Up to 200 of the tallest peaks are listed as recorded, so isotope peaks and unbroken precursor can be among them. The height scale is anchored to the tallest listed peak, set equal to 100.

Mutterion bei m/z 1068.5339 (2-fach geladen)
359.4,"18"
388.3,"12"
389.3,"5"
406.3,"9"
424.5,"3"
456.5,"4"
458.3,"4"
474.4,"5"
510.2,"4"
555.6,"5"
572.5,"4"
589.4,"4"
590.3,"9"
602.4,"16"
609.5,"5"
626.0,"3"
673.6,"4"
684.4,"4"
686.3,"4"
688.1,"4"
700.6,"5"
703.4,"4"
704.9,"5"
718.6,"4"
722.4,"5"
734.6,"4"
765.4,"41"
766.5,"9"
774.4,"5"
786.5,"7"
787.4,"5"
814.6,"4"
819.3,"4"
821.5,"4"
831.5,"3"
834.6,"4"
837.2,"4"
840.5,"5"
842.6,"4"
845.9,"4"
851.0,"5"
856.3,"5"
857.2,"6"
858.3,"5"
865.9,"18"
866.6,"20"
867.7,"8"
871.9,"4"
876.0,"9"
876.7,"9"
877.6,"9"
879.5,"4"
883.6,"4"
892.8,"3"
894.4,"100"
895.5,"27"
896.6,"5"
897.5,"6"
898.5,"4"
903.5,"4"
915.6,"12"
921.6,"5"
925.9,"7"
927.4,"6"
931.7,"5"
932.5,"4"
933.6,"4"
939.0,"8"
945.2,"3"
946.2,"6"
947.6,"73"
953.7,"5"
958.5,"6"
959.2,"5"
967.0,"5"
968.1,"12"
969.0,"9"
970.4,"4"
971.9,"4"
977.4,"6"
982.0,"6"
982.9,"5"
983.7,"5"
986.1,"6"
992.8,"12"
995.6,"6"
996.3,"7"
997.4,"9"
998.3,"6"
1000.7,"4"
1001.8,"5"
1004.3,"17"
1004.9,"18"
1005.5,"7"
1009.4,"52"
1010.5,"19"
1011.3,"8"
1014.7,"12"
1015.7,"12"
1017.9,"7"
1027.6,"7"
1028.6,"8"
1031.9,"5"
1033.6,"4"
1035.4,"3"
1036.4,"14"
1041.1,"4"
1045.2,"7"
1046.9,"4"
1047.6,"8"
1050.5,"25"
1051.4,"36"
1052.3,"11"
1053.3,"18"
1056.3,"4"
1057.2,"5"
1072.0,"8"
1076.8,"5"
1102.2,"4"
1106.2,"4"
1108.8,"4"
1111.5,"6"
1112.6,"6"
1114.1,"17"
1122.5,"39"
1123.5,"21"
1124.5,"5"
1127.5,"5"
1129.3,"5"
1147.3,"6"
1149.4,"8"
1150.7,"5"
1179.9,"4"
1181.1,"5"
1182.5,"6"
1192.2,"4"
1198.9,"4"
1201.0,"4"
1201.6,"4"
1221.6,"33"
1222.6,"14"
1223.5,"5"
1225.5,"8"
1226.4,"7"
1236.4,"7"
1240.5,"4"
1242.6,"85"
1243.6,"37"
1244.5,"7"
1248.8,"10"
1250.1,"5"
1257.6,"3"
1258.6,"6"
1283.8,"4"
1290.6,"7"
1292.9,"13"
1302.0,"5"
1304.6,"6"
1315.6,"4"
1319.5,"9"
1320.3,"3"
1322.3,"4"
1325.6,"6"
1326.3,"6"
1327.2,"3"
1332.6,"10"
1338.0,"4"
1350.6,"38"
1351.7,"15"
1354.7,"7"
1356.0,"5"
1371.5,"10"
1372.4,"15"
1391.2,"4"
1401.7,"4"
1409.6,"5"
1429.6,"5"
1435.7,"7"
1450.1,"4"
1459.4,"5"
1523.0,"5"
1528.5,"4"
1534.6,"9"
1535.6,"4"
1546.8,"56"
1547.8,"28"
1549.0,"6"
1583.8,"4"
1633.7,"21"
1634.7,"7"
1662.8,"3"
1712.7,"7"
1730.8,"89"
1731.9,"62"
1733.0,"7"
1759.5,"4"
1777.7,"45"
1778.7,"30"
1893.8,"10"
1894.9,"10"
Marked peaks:
- 894.4: y8
- 1730.8: y16
- 1242.6: b11
- 947.6: y17^2
- 1731.9: y16 isotope
- 1546.8: y14
- 1009.4: y9
- 1777.7: b16
- 765.4: y7
- 1122.5: y10
- 1350.6: y12
- 1243.6: b11 isotope
- 1221.6: y11
- 1778.7: b16 isotope
- 1547.8: y14 isotope
- 895.5: y8 isotope
- 1123.5: y10 isotope
- 1633.7: y15
- 1010.5: y9 isotope
- 865.9: y16^2
- 602.4: y6 or y11-H2O^2
- 1351.7: y12 isotope
- 1222.6: y11 isotope
- 1014.7: b9
- 388.3: b3-H2O
- 1332.6: y12-H2O
- 1893.8: y17
- 1894.9: y17 isotope
- 1371.5: b12
- 590.3: b5
- 997.4: b9-NH3
- 1534.6: b13
- 766.5: y7 isotope
- 406.3: b3
- 1634.7: y15 isotope
- 786.5: b7
- 1354.7: b12-NH3
- 897.5: b8-H2O
- 998.3: b9-NH3 isotope
- 1127.5: b10
- 474.4: y4
- 1535.6: b13 isotope
- 1662.8: b15
Rank 1: KNYPSPVEVIDEYGADALR, probability 0.99
Modifications: none
Calculated monoisotopic mass: 2135.0535 Da
Share of listed intensity explained: 53%
Backbone bonds with an ion: 13 of 18
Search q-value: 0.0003
Observed mass: 2135.053 Da
Stretches of unproven order: K1-N2, P6-V7, G14-A15, A17-R19

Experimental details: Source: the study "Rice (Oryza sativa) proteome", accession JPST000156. The material is from Oryza sativa. Shotgun proteogenomics of undifferentiated cultured rice cells to build a proteome database that maps peptides to the rice genome and finds novel gene features. Tryptic digests were analysed unfractionated or after strong cation exchange or isoelectric focusing fractionation. Sample details: material: undifferentiated cultured cells; extract: tryptic digest. The protein sample was treated with trypsin for digestion. Acquired on LTQ Orbitrap. Expect fragment mass errors of up to 0.5 m/z.